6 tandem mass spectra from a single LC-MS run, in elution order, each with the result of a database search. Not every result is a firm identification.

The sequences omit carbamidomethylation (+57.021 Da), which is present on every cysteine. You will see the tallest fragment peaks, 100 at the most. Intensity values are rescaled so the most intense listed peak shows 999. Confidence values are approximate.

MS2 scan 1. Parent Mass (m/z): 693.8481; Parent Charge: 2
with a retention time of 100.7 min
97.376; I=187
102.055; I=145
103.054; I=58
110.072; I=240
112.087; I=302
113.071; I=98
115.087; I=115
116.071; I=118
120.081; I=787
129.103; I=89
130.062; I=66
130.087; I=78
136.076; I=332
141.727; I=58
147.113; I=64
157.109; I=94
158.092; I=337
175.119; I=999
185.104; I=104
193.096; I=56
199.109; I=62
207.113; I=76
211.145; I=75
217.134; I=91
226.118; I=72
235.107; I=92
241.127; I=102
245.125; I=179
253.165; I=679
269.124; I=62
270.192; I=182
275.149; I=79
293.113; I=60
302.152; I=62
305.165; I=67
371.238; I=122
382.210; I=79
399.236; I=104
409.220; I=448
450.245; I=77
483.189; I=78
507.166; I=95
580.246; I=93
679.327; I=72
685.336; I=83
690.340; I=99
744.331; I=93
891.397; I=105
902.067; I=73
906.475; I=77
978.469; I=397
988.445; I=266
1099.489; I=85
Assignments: 175.12 -> y1 +R, 409.22 -> y3 +FS, 744.33 -> y6 +GYD, 891.40 -> y7 +F, 988.45 -> y8 +P, 270.19 -> b2 +IR, 399.24 -> b3 +E, 978.47 -> b8, 157.11 -> y1-H2O, 158.09 -> y1-NH3, 245.13 -> y2-NH3, 1099.49 -> y9-H2O, 253.17 -> b2-NH3, 382.21 -> b3-NH3, 371.24 -> a3, 685.34 -> p-NH3++, 207.11 -> internal FS-CO, 235.11 -> internal FS, 302.15 -> internal PFG, 483.19 -> internal FGYD, 102.06 -> E immonium, 112.09 -> R-NH3 immonium, 120.08 -> F immonium, 136.08 -> Y immonium
Putative IDs:
1. IREPFGYDFSR: 0.99
Chemical formula: C64H91N17O18
Precursor mass error: +6.4 ppm
Matched intensity: 70%
Cleavages seen: 6 of 10
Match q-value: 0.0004
Protein: Central apparatus associated protein C1a-86 (CHLRE_02g112100v5, Q45QX3)
Position in protein: 396-406
Protein's organism: Chlamydomonas reinhardtii

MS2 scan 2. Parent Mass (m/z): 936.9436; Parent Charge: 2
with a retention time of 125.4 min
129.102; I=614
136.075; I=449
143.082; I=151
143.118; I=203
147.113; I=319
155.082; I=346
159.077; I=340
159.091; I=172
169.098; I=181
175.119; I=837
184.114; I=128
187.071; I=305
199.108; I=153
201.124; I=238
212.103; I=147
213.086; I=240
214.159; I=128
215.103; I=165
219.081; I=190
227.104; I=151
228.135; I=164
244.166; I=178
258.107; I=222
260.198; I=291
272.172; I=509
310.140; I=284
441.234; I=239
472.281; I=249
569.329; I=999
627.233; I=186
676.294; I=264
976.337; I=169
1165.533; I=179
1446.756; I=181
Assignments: 147.11 -> y1 +K, 260.20 -> y2 +L, 472.28 -> y4 +PD, 569.33 -> y5 +P, 187.07 -> b2 +DA, 258.11 -> b3 +A, 129.10 -> y1-H2O, 159.08 -> a2, 310.14 -> internal PPD
Putative IDs:
1. DAAEM[+15.9949]ATGPAELMPPDLK: 0.65
2. DAAEMATGPAELM[+15.9949]PPDLK: 0.25
Protein: MIR domain-containing protein (CHLRE_16g665450v5, A0A2K3CTW4)
Position in protein: 50-67
Protein's organism: Chlamydomonas reinhardtii

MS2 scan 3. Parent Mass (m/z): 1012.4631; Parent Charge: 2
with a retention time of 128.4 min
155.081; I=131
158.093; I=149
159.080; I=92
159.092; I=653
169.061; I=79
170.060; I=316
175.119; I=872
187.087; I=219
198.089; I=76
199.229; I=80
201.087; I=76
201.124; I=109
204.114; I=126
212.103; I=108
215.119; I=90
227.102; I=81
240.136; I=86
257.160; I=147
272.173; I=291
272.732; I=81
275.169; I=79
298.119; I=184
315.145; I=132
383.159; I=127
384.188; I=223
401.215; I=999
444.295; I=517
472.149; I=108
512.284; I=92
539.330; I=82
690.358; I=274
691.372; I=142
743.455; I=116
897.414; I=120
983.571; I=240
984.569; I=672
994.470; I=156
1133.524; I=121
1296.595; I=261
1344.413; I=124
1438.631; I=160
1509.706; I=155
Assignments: 175.12 -> y1 +R, 444.30 -> y4 +AVV, 690.36 -> y6 +MD, 1133.52 -> y11, 1296.60 -> y12 +Y, 1509.71 -> y15 +AAA, 315.15 -> b2 +WQ, 158.09 -> y1-NH3, 257.16 -> y2-NH3, 298.12 -> b2-NH3, 159.09 -> W immonium
Putative IDs:
1. WQEAAAAYEAAGDMDAVVR: 0.90
Chemical formula: C87H130N24O30S
Precursor mass error: +0.5 ppm
Matched intensity: 39%
Cleavages seen: 7 of 18
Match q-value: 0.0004
Protein: Intraflagellar transport protein 144 (IFT144, A9XPA7)
Position in protein: 929-947
Protein's organism: Chlamydomonas reinhardtii

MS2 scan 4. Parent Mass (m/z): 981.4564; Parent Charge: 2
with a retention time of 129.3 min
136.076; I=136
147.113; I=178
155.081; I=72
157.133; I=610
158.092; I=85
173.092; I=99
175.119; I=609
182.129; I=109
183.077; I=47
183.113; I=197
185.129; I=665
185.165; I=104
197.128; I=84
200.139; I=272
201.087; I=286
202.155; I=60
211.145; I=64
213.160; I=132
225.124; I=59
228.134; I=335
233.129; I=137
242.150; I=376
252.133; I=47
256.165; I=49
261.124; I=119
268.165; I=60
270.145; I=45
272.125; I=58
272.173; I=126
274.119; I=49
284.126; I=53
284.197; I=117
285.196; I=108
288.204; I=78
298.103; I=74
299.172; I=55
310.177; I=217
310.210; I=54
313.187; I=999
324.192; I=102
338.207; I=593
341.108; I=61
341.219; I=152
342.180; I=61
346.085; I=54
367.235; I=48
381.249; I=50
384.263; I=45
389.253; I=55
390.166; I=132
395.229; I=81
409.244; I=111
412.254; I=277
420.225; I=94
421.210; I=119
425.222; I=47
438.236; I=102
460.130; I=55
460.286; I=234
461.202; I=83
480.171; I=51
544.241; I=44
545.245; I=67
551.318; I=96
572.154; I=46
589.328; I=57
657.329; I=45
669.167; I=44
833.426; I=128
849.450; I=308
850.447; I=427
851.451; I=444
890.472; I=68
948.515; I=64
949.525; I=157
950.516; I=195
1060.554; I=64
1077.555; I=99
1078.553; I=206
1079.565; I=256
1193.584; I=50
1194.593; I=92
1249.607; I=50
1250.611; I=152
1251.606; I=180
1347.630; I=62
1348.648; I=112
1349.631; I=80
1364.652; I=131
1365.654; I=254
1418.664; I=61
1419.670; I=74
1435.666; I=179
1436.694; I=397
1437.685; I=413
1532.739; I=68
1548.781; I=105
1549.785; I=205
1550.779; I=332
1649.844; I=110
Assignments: 147.11 -> y1 +K, 310.18 -> y2 +Y, 438.24 -> y3 +Q, 551.32 -> y4 +I, 225.12 -> b2 +[-17.0265]-QI, 338.21 -> b3 +L, 409.24 -> b4 +A, 420.23 -> y3-H2O, 421.21 -> y3-NH3, 197.13 -> a2, 310.21 -> a3, 381.25 -> a4, 136.08 -> Y immonium
Putative IDs:
1. [-17.0265]-QILAEADENDDDVIQYK: 0.90
Chemical formula: C84H128N20O34
Precursor mass error: +4.1 ppm
Matched intensity: 12%
Cleavages seen: 7 of 16
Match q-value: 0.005
Apparently also in the isolation window: ALQVLANGDEVPYEATLR (2+, m/z 980.02): 175.12 -> y1, 185.13 -> b2, 288.20 -> y2, 313.19 -> b3, 389.25 -> y3, 412.25 -> b4, 460.29 -> y4, 589.33 -> y5, 849.45 -> y7, 948.52 -> y8, 1077.56 -> y9, 1249.61 -> y11

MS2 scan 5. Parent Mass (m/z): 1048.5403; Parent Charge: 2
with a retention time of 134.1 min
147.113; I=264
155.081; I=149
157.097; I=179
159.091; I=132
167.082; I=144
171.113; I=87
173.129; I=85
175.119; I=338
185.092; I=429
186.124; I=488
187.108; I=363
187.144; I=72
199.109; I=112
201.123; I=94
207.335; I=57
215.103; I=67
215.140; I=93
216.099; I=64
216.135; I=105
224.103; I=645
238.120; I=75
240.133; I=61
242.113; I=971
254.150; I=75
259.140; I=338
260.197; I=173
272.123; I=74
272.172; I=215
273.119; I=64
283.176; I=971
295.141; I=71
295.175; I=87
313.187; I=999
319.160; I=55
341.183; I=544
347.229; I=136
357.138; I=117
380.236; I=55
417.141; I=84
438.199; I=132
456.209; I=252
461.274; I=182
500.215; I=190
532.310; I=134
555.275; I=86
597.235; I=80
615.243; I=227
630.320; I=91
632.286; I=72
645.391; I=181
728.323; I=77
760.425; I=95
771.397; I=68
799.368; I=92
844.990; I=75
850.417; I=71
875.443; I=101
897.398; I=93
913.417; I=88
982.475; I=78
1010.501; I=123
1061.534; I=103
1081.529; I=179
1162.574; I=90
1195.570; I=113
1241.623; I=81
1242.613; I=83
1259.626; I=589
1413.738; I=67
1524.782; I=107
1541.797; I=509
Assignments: 147.11 -> y1 +K, 260.20 -> y2 +L, 347.23 -> y3 +S, 461.27 -> y4 +N, 532.31 -> y5 +A, 645.39 -> y6 +L, 760.43 -> y7 +D, 875.44 -> y8 +D, 1061.53 -> y9 +W, 1162.57 -> y10 +T, 1259.63 -> y11 +P, 630.32 -> y11++, 1541.80 -> y14 +PGK, 771.40 -> y14++, 215.10 -> b2 +DV, 456.21 -> b5 +PSG, 555.28 -> b6 +V, 1241.62 -> y11-H2O, 1242.61 -> y11-NH3, 1524.78 -> y14-NH3, 438.20 -> b5-H2O, 187.11 -> a2, 224.10 -> internal PSG-H2O, 242.11 -> internal PSG, 254.15 -> internal GVP, 273.12 -> internal ANS, 283.18 -> internal PGK, 341.18 -> internal VPSG, 417.14 -> internal WDD, 500.22 -> internal PTWD, 615.24 -> internal PTWDD, 728.32 -> internal PTWDDL, 159.09 -> W immonium
Putative IDs:
1. DVPSGVPGKPTWDDLANSLK: 0.99
Chemical formula: C93H146N24O31
Precursor mass error: +3.6 ppm
Matched intensity: 58%
Cleavages seen: 14 of 19
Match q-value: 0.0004

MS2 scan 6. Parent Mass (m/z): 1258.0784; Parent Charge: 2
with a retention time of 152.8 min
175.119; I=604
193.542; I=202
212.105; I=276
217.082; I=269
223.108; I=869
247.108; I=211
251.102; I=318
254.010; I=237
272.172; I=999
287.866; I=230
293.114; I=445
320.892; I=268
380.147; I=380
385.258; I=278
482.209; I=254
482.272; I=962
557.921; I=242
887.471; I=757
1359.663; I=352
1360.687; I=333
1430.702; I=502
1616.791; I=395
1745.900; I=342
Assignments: 175.12 -> y1 +R, 272.17 -> y2 +P, 385.26 -> y3 +L, 887.47 -> y7, 1359.66 -> y12, 1430.70 -> y13 +A, 1616.79 -> y14 +W, 251.10 -> b2 +SY, 380.15 -> b3 +E, 223.11 -> a2, 293.11 -> internal YE
Putative IDs:
1. SYEYEVQWANTAADQTSWLPR: 0.90
Chemical formula: C113H159N29O37
Precursor mass error: -1.2 ppm
Matched intensity: 61%
Cleavages seen: 9 of 20
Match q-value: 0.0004
Protein: Elongation factor 3 (CHLRE_04g222700v5, A8ISZ1)
Position in protein: 833-853
Protein's organism: Chlamydomonas reinhardtii

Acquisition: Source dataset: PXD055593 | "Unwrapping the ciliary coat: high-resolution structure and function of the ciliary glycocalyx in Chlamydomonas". Sample source (organism): Chlamydomonas reinhardtii. The study characterises the ciliary glycocalyx of Chlamydomonas reinhardtii, whose main component is the mucin-like glycoprotein FMG1B, using cryo-EM, cryo-ET and proteomics, and compares wild type with fmg1b and fmg1a-fmg1b mutants. The runs deposited here are in-source CID LC-MS/MS analyses of isolated cilia from the wild-type strain, used to identify N-glycosites of FMG1B. Experimental condition: strain: M32; genotype: wild type; material: isolated cilia. Peptides were produced with trypsin as the protease. Peptides were fragmented with HCD and the spectra were recorded on Q Exactive HF.